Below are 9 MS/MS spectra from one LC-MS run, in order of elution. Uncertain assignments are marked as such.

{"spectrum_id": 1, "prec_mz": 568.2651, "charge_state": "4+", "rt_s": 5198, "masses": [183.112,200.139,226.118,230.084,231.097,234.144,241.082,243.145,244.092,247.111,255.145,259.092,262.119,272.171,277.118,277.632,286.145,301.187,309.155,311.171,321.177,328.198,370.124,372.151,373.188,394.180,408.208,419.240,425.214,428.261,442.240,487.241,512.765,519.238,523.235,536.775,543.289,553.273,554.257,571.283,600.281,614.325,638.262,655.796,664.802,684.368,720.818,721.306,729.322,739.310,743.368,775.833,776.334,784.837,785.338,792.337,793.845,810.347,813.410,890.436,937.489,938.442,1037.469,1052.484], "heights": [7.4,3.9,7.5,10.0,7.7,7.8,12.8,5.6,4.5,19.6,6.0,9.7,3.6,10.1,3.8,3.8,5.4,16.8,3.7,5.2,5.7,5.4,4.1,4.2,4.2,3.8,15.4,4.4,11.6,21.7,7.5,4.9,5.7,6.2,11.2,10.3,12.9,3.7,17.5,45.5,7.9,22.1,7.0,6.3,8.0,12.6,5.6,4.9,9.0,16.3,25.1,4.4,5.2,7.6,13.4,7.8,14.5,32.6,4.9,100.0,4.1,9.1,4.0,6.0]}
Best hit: KAQNEIEEEFNKATDDSSSK
Probability: 0.99
Runners-up: none
Calculated monoisotopic mass: 2269.0346 Da; Mass error: -1.5 ppm; Intensity explained: 56%; Species: Chlorobaculum tepidum
Peaks accounted for:
183.11: b2-NH3
200.14: b2
231.10: int(EE-CO)
234.14: y2
241.08: int(EE-H2O)
243.15: int(NK)
244.09: int(NE)
259.09: int(EE)
262.12: y5++
277.12: int(EF)
277.63: b5-NH3++
286.15: b5++
301.19: int(KAT)
311.17: b3-NH3
321.18: y3
328.20: b3
372.15: int(QNE)
408.21: y4
425.21: b4-NH3
442.24: b4
523.24: y5
553.27: b5-H2O
554.26: b5-NH3
571.28: b5
600.28: y11++
638.26: y6
655.80: y12-H2O++
664.80: y12++
684.37: b6
721.31: y7-H2O
729.32: y13++
739.31: y7
784.84: y14-H2O++
785.34: y14-H2O++ isotope
792.34: y8-H2O
793.85: y14++
810.35: y8
813.41: b7
938.44: y9
1052.48: y10
Probably mixed in: VM[Oxidation]FEADGVPR [z=2] - b2 247.11, y2 272.17, b3 394.18, y4 428.26, y5 543.29, y6 614.33, y7 743.37, y8 890.44, y9 1037.47

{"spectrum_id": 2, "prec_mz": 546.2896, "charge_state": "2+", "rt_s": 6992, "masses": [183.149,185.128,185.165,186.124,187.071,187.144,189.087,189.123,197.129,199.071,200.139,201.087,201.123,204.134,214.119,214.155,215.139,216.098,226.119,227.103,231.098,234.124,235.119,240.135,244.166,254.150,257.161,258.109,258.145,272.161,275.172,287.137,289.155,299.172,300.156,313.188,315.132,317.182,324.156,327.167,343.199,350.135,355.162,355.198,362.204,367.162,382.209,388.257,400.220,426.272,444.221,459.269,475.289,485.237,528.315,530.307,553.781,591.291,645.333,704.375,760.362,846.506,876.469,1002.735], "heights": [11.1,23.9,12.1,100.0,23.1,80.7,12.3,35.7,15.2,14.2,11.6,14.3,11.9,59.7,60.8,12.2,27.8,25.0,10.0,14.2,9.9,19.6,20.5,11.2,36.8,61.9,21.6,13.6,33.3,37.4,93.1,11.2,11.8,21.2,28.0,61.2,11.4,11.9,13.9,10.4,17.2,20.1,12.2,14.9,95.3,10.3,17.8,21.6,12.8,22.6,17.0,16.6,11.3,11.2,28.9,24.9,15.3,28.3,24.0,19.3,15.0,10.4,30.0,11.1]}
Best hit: NVVLYGEQGL
Probability: 0.99
Runners-up: none
Calculated monoisotopic mass: 1090.5659 Da; Mass error: -1.1 ppm; Intensity explained: 24%; Species: Chlorobaculum tepidum
Peaks accounted for:
186.12: a2
189.12: y2
214.12: b2
299.17: y3-H2O
300.16: y3-NH3
313.19: b3
315.13: int(GEQ)
317.18: y3
350.14: int(YGE)
426.27: b4
475.29: int(VVLY)
485.24: y5-H2O

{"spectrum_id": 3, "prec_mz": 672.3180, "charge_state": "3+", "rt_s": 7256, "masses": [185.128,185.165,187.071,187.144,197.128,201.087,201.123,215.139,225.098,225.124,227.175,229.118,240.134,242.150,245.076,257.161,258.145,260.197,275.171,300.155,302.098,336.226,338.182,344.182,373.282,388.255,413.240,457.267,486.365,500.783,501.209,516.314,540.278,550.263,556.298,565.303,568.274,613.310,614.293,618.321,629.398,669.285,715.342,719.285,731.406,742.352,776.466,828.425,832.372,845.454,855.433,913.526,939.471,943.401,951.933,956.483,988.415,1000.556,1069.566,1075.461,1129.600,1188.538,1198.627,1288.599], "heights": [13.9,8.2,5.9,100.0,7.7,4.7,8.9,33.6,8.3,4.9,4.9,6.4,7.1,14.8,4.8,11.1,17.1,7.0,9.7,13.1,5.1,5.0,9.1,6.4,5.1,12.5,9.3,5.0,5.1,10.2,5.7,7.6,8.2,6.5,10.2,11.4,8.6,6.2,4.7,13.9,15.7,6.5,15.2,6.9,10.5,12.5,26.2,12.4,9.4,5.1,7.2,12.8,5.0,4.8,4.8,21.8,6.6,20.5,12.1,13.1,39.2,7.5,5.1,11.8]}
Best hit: NEFDLDDFFDQLQQLK
Probability: 0.90
Runners-up: none
Calculated monoisotopic mass: 2013.9320 Da; Mass error: +0.1 ppm; Intensity explained: 6%; Species: Chlorobaculum tepidum
Peaks accounted for:
260.20: y2
388.26: y3
516.31: y4
629.40: y5

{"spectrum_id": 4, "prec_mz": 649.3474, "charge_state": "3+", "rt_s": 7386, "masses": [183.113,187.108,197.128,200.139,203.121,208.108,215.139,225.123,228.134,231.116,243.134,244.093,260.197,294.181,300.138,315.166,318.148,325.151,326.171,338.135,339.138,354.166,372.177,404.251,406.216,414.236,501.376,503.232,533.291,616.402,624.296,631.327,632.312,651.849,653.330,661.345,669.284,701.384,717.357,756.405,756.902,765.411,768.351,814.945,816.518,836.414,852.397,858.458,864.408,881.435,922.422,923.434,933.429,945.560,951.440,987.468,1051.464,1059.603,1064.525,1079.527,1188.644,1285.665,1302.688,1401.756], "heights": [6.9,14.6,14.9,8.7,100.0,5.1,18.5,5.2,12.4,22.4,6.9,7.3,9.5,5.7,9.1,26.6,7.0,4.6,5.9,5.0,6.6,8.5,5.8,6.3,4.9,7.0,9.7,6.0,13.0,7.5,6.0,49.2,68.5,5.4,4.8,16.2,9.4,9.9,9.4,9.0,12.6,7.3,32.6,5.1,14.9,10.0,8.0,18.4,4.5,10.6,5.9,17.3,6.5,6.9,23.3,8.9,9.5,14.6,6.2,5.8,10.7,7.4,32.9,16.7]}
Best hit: MVSVQVNENESIDKLLK
Probability: 0.99
Runners-up: none
Calculated monoisotopic mass: 1945.0190 Da; Mass error: +0.7 ppm; Intensity explained: 43%; Species: Chlorobaculum tepidum
Peaks accounted for:
203.12: a2
231.12: b2
260.20: y2
300.14: b3-H2O
315.17: int(SVQ)
318.15: b3
414.24: int(VSVQ)
501.38: y4
616.40: y5
651.85: y11++
701.38: y12++
756.41: y13-H2O++
756.90: y13-NH3++
765.41: y13++
814.95: y14++
816.52: y7
858.46: y15++
945.56: y8
1059.60: y9
1188.64: y10
1285.67: y11-NH3
1302.69: y11
1401.76: y12

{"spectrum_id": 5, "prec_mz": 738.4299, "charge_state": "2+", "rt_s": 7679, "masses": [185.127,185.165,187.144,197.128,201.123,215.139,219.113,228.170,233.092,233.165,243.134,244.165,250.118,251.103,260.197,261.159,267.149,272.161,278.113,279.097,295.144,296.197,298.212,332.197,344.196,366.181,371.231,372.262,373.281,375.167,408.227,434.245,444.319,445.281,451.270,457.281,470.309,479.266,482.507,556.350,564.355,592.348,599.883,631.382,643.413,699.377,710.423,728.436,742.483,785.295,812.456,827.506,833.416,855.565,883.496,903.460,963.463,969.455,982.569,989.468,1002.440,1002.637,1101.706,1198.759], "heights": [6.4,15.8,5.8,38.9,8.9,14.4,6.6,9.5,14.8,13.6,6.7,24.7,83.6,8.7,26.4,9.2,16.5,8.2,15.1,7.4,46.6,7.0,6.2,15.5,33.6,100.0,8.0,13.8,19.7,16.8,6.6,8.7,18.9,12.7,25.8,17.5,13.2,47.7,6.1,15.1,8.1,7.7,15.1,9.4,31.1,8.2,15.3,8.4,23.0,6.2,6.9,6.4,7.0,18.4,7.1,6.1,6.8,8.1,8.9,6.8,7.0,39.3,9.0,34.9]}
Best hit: NYPVFLVTAVKPK
Probability: 0.90
Runners-up: none
Calculated monoisotopic mass: 1474.8548 Da; Mass error: -6.5 ppm; Intensity explained: 37%; Species: Chlorobaculum tepidum
Peaks accounted for:
244.17: y2
250.12: a2
272.16: int(VTA)
278.11: b2
344.20: int(PVF)
371.23: int(VTAV)
372.26: y3
375.17: b3
457.28: int(PVFL)
556.35: int(PVFLV)
599.88: y11++
643.41: y6
742.48: y7
855.57: y8
1002.64: y9
1101.71: y10
1198.76: y11

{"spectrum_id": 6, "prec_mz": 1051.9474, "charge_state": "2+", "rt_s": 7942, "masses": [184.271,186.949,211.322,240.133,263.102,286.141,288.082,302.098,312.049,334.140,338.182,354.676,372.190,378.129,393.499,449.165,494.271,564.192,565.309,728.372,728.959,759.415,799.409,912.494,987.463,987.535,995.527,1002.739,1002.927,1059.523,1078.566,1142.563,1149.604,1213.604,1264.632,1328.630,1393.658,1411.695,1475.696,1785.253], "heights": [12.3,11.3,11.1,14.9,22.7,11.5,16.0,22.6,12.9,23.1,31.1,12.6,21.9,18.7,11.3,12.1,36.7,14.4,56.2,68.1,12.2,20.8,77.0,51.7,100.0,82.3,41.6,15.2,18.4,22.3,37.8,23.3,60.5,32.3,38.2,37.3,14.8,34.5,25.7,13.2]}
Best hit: FDDGEFDAM[Oxidation]M[Oxidation]LAYAGVYR
Probability: 0.99
Runners-up: none
Calculated monoisotopic mass: 2101.8761 Da; Mass error: +2.0 ppm; Intensity explained: 53%; Species: Chlorobaculum tepidum
Peaks accounted for:
263.10: b2
288.08: int(DDG)
302.10: int(DGE)
334.14: int(GEF)
338.18: y2
378.13: b3
449.17: int(DGEF)
494.27: y4
564.19: b5
565.31: y5
728.37: y6
799.41: y7
912.49: y8
995.53: y9-CH4SO
1059.52: y9
1142.56: y10-CH4SO
1213.60: y11-CH4SO
1328.63: y12-CH4SO
1475.70: y13-CH4SO

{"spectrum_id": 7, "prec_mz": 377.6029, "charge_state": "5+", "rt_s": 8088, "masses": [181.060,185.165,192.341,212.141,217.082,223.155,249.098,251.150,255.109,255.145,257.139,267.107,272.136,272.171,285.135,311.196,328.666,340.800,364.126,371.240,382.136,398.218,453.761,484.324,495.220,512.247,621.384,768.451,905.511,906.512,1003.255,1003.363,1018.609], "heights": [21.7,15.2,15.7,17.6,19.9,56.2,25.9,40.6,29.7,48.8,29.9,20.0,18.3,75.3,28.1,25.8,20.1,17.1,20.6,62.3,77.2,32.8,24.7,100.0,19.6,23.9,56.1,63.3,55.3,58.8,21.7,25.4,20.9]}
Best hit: VAGGSIDEHIHFHIVPR
Probability: 0.90
Runners-up: none
Calculated monoisotopic mass: 1882.9802 Da; Mass error: -1.1 ppm; Intensity explained: 75%; Species: Chlorobaculum tepidum
Peaks accounted for:
223.16: int(HI-CO)
249.10: int(EH-H2O)
251.15: int(HI)
255.15: y2-NH3
257.14: int(HF-CO)
267.11: int(EH)
272.17: y2
285.14: int(HF)
311.20: y5++
364.13: int(DEH-H2O)
371.24: y3
382.14: int(DEH)
398.22: int(IHF)
484.32: y4
495.22: int(IDEH)
621.38: y5
768.45: y6
905.51: y7
906.51: y7 isotope

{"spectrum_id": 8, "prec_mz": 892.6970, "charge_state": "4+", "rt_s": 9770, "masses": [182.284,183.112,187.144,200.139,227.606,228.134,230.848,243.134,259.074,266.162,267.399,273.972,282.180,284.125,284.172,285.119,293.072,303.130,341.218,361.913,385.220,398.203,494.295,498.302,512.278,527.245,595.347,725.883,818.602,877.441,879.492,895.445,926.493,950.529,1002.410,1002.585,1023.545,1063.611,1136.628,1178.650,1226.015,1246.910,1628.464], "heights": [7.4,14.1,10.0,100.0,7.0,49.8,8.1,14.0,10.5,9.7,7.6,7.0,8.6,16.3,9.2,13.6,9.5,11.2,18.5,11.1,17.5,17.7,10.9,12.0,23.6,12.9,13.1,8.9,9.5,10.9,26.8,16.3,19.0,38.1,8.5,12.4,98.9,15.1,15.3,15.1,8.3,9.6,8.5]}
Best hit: NLLSNTIEITSQNHGFAVEM[Oxidation]ESLPGELELTHK
Probability: 0.90
Runners-up: none
Calculated monoisotopic mass: 3566.7563 Da; Mass error: +0.7 ppm; Intensity explained: 55%; Species: Chlorobaculum tepidum
Peaks accounted for:
200.14: a2
228.13: b2
243.13: int(IE)
266.16: y2-H2O
284.13: int(PGE)
284.17: y2
285.12: int(SNT-H2O)
303.13: int(SNT)
341.22: b3
385.22: y3
498.30: y4
512.28: y9++
926.49: y8
1023.55: y9
1136.63: y10
Probably mixed in: VSFDSANLAGNITSFIK [z=2] - y4 494.30, y5 595.35, y8 879.49, y9 950.53, y10 1063.61

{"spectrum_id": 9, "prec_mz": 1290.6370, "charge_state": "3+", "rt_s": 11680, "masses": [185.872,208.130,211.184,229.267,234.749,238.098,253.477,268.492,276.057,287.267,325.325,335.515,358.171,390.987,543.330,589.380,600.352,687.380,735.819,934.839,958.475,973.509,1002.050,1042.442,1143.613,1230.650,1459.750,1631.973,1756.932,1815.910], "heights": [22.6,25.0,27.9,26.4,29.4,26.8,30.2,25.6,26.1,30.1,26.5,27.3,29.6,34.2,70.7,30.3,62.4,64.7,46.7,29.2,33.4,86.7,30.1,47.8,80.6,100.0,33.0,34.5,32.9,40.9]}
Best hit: YKSNGESFEIEADMVVAAIGQATDLSGLGSAASGPWLK
Probability: 0.60
Runners-up: none
Peaks accounted for:
358.17: int(GQAT)
543.33: y4
600.35: y5
687.38: y6
735.82: b13++
973.51: y10
1042.44: b9
1143.61: y12
1230.65: y13
1815.91: y19

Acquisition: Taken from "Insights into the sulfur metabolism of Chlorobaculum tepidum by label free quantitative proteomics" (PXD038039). The sample originates from Chlorobaculum tepidum TLS. The sample: material: whole cell lysate; time: 20 hours post incubation. Proteolytic enzyme: trypsin. Note that fragmentation was by HCD.